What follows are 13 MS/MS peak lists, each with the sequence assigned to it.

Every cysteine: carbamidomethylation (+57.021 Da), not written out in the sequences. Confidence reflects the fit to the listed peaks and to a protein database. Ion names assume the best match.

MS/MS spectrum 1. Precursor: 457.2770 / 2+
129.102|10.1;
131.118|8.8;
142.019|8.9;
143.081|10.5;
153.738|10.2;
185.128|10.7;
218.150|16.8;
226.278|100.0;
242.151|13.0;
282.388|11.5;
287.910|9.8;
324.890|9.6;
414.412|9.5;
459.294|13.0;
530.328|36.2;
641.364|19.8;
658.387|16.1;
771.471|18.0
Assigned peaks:
* 218.150 = y2 +AK
* 459.294 = y5 +GAI
* 530.328 = y6 +A
* 658.387 = y7 +Q
* 771.471 = y8 +L
* 143.081 = b2 +AA
* 129.102 = y1-H2O
* 641.364 = y7-NH3
* 242.151 = int. GAI
Likeliest peptide: AALQAGAIAK, 99%
Modifications: none; Theoretical neutral mass: 912.5393 Da; Matched intensity: 46%; Precursor neutral mass: 912.539 Da; Order taken from the database: G6-I8, A9-K10

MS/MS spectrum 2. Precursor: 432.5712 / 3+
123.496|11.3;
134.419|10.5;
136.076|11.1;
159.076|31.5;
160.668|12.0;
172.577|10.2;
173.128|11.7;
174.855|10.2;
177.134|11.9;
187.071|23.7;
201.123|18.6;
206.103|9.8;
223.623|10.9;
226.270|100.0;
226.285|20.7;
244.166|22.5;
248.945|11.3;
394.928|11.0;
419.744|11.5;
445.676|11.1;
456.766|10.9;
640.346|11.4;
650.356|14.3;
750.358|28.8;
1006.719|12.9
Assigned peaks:
* 244.166 = y2 +PK
* 640.346 = y6
* 419.744 = y8^2 +VV
* 187.071 = b2 +DA
* 159.076 = a2
Likeliest peptide: DAAVTVVHSATPK, 90%
Modifications: none; Theoretical neutral mass: 1294.6881 Da; Matched intensity: 22%; Precursor neutral mass: 1294.692 Da; Order taken from the database: D1-A2, A3-T5, H8-T11, P12-K13

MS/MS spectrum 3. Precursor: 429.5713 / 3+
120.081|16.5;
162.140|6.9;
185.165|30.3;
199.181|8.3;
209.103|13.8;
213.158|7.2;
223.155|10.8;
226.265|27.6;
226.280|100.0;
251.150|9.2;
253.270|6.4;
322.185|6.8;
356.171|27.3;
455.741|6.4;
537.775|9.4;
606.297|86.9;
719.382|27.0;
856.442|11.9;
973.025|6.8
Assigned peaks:
* 606.297 = y5
* 719.382 = y6 +L
* 856.442 = y7 +H
* 537.775 = y9^2 +FA
* 213.158 = b2 +VL
* 185.165 = a2
* 209.103 = int. AH
* 223.155 = int. HL-CO
* 251.150 = int. HL
* 322.185 = int. AHL
* 356.171 = int. FAH
* 120.081 = F immonium
Likeliest peptide: VLFAHLPNYGR, 90%
Modifications: none; Theoretical neutral mass: 1285.6931 Da; Matched intensity: 61%; Precursor neutral mass: 1285.692 Da; Order taken from the database: V1-L2, F3-A4, P7-R11

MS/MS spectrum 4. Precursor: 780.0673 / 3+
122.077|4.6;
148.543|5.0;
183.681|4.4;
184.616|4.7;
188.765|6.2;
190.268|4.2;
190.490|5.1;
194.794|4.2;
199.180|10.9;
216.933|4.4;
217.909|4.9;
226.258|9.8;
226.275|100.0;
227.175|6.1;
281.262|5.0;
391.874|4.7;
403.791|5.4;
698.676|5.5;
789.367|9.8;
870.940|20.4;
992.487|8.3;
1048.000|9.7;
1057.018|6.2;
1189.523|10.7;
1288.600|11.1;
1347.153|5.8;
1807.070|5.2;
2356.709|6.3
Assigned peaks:
* 789.367 = y6
* 1189.523 = y10
* 1288.600 = y11 +V
* 870.940 = y15^2
* 992.487 = y17^2 +EN
* 227.175 = b2 +IL
* 1048.000 = y18-NH3^2
* 199.180 = a2
Likeliest peptide: ILQENPNLKVDEGVDQLEER, 90%
Modifications: none; Theoretical neutral mass: 2337.1812 Da; Matched intensity: 30%; Precursor neutral mass: 2337.180 Da; Order taken from the database: E4-N5, P6-K9, D11-V14, D15-R20

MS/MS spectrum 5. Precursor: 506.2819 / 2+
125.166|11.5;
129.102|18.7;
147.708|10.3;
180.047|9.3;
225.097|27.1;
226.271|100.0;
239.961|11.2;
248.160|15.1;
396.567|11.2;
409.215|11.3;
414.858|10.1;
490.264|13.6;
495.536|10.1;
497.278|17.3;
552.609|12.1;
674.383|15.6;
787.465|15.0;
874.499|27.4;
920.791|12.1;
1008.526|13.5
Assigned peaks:
* 248.160 = y2 +TK
* 490.264 = y4 +NQ
* 674.383 = y6 +AL
* 787.465 = y7 +I
* 874.499 = y8 +S
* 225.097 = b2 +HS
* 409.215 = b4 +IA
* 129.102 = y1-H2O
* 497.278 = p-H2O^2
Likeliest peptide: HSIALNQTK, 99%
Modifications: none; Theoretical neutral mass: 1010.5509 Da; Matched intensity: 43%; Precursor neutral mass: 1010.549 Da; Order taken from the database: N6-Q7, T8-K9

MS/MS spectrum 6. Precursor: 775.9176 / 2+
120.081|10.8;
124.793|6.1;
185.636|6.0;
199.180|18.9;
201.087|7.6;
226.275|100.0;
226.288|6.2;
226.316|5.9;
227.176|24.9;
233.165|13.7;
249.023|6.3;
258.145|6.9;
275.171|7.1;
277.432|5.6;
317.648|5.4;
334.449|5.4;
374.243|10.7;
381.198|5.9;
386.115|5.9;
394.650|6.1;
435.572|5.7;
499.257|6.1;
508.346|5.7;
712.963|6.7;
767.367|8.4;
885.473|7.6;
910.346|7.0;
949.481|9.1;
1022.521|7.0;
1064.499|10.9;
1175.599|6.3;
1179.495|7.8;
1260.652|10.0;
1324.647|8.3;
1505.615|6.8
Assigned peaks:
* 275.171 = y2 +QK
* 949.481 = y9
* 1064.499 = y10 +D
* 1324.647 = y12 +FI
* 227.176 = b2 +II
* 374.243 = b3 +F
* 258.145 = y2-NH3
* 885.473 = y9-CH4SO
* 1260.652 = y12-CH4SO
* 199.180 = a2
* 120.081 = F immonium
Likeliest peptide: IIFIDGAM[+15.9949]GTQIQK, 90%
Modifications: oxidation on M8; Theoretical neutral mass: 1549.8174 Da; Matched intensity: 33%; Precursor neutral mass: 1549.821 Da; Order taken from the database: G6-I12, Q13-K14

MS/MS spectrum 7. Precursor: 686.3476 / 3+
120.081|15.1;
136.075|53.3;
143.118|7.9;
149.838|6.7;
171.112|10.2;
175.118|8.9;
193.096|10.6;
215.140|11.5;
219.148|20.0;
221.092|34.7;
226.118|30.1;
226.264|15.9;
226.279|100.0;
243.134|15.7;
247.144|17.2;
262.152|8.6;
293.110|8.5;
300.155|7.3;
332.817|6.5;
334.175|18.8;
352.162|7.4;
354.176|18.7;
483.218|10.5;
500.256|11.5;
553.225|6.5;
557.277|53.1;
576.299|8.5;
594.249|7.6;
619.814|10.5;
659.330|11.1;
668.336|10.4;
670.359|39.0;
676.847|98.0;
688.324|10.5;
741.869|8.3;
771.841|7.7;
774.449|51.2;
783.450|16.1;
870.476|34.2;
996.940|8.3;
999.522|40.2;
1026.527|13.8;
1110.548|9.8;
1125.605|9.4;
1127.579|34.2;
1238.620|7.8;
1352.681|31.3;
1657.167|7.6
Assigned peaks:
* 175.118 = y1 +R
* 262.152 = y2 +S
* 500.256 = y4 +TH
* 557.277 = y5 +G
* 670.359 = y6 +L
* 783.450 = y7 +L
* 870.476 = y8 +S
* 999.522 = y9 +E
* 1127.579 = y10 +Q
* 1352.681 = y12 +PQ
* 676.847 = y12^2
* 221.092 = b2 +YG
* 334.175 = b3 +L
* 576.299 = b5 +EL
* 1110.548 = y10-NH3
* 1238.620 = y11-NH3
* 619.814 = y11-NH3^2
* 668.336 = y12-NH3^2
* 193.096 = a2
* 143.118 = int. GL-CO
* 171.112 = int. GL
* 215.140 = int. LE-CO
* 226.118 = int. PQ
* 243.134 = int. LE
* 300.155 = int. GLE
* 354.176 = int. PQQ
* 483.218 = int. EPQQ
* 136.075 = Y immonium
Likeliest peptide: YGLELEPQQESLLGTHSR, 99%
Modifications: none; Theoretical neutral mass: 2056.0225 Da; Matched intensity: 66%; Precursor neutral mass: 2056.021 Da; Order taken from the database: Y1-G2, E4-L5, P7-Q8, T15-H16

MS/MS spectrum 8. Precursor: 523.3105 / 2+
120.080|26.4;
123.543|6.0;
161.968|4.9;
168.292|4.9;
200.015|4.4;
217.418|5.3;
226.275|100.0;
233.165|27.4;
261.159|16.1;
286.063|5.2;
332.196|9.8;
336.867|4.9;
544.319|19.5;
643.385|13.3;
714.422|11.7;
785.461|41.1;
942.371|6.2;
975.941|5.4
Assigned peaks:
* 544.319 = y5
* 643.385 = y6 +V
* 714.422 = y7 +A
* 785.461 = y8 +A
* 261.159 = b2 +FL
* 332.196 = b3 +A
* 233.165 = a2
* 120.080 = F immonium
Likeliest peptide: FLAAVGAQLR, 90%
Modifications: none; Theoretical neutral mass: 1044.6080 Da; Matched intensity: 53%; Precursor neutral mass: 1044.606 Da; Order taken from the database: F1-L2, G6-R10

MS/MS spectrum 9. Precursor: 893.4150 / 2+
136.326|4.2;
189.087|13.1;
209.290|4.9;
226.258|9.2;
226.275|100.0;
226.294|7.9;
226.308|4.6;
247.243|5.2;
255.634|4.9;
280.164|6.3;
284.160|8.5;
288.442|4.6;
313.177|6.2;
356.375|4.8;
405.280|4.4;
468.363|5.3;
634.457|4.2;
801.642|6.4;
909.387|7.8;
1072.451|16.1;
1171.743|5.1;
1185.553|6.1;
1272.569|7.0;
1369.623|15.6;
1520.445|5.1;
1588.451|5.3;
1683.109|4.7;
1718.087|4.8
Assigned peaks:
* 909.387 = y8
* 1072.451 = y9 +Y
* 1185.553 = y10 +L
* 1272.569 = y11 +S
* 1369.623 = y12 +P
* 189.087 = b2 +ST
* 284.160 = b3-H2O
Likeliest peptide: STLDPSLYNEAGFDEK, 90%
Modifications: none; Theoretical neutral mass: 1784.8105 Da; Matched intensity: 26%; Precursor neutral mass: 1784.815 Da; Order taken from the database: S1-T2, L3-D4, N9-K16

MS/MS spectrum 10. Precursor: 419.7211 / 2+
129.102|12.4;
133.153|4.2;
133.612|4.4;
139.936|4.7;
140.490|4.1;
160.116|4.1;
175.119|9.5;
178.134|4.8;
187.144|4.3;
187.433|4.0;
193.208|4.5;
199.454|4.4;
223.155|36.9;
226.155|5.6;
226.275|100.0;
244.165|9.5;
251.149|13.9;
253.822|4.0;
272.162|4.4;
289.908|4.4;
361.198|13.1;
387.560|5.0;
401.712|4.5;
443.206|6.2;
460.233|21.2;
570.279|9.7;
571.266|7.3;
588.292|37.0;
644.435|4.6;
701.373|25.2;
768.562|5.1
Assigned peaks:
* 175.119 = y1 +R
* 460.233 = y4 +PGM
* 588.292 = y5 +Q
* 701.373 = y6 +I
* 251.149 = b2 +HI
* 443.206 = y4-NH3
* 571.266 = y5-NH3
* 361.198 = b3-H2O
* 223.155 = a2
Likeliest peptide: HIQPGMR, 99%
Modifications: none; Theoretical neutral mass: 837.4279 Da; Matched intensity: 44%; Precursor neutral mass: 837.428 Da; Order taken from the database: P4-M6

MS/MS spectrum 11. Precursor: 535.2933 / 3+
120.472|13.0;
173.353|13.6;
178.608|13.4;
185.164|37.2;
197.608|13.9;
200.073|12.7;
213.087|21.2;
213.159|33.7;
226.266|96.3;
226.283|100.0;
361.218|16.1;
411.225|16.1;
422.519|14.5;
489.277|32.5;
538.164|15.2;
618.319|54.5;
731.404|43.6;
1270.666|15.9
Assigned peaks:
* 361.218 = y3 +VSR
* 489.277 = y4 +Q
* 618.319 = y5 +E
* 731.404 = y6 +L
* 213.159 = b2 +VI
* 185.164 = a2
Likeliest peptide: VIVSYPDVLEQVSR, 90%
Modifications: none; Theoretical neutral mass: 1602.8617 Da; Matched intensity: 39%; Precursor neutral mass: 1602.858 Da; Order taken from the database: V1-I2, V3-V8, V12-R14

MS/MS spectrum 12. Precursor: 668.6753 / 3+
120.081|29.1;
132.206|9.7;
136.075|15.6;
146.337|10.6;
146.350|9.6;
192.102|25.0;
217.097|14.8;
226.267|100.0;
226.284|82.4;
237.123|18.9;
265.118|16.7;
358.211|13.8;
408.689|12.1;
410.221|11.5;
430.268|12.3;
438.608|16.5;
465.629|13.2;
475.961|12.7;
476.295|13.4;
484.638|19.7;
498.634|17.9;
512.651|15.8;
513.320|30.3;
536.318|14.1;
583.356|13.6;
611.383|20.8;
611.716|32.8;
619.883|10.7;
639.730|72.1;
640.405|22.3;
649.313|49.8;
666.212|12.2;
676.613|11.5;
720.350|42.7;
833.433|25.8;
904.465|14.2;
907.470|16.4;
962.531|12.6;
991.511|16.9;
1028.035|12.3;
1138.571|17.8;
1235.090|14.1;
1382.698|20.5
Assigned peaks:
* 649.313 = y7
* 720.350 = y8 +A
* 833.433 = y9 +L
* 904.465 = y10 +A
* 991.511 = y11 +S
* 1138.571 = y12 +F
* 1382.698 = y14 +PF
* 265.118 = b2 +YT
* 237.123 = a2
* 358.211 = int. PLF
* 120.081 = F immonium
* 136.075 = Y immonium
Likeliest peptide: YTPLFPFFSALAAAEGSSK, 90%
Modifications: none; Theoretical neutral mass: 2003.0040 Da; Matched intensity: 29%; Precursor neutral mass: 2003.004 Da; Order taken from the database: Y1-T2, P3-F5, P6-F7, A13-K19

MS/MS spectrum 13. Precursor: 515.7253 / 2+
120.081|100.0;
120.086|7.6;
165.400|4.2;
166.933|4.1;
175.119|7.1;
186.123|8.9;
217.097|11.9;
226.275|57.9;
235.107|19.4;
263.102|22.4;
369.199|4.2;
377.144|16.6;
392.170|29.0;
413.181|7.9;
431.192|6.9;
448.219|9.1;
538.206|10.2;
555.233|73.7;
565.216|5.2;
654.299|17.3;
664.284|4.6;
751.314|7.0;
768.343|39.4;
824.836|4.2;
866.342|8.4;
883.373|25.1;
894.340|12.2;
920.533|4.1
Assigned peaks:
* 175.119 = y1 +R
* 392.170 = y3 +GC
* 555.233 = y4 +Y
* 654.299 = y5 +V
* 768.343 = y6 +N
* 883.373 = y7 +D
* 263.102 = b2 +FD
* 377.144 = b3 +N
* 538.206 = y4-NH3
* 751.314 = y6-NH3
* 866.342 = y7-NH3
* 235.107 = a2
* 120.081 = F immonium
Likeliest peptide: FDNVYGCR, 99%
Modifications: only the fixed ones; Theoretical neutral mass: 1029.4338 Da; Matched intensity: 71%; Precursor neutral mass: 1029.436 Da; Order taken from the database: G6-C7

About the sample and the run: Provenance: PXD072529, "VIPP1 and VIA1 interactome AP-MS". Species in the dataset: Synechocystis sp. PCC 6803 and Chlamydomonas reinhardtii. Peptides were produced with trypsin as the protease. Fragmented using HCD.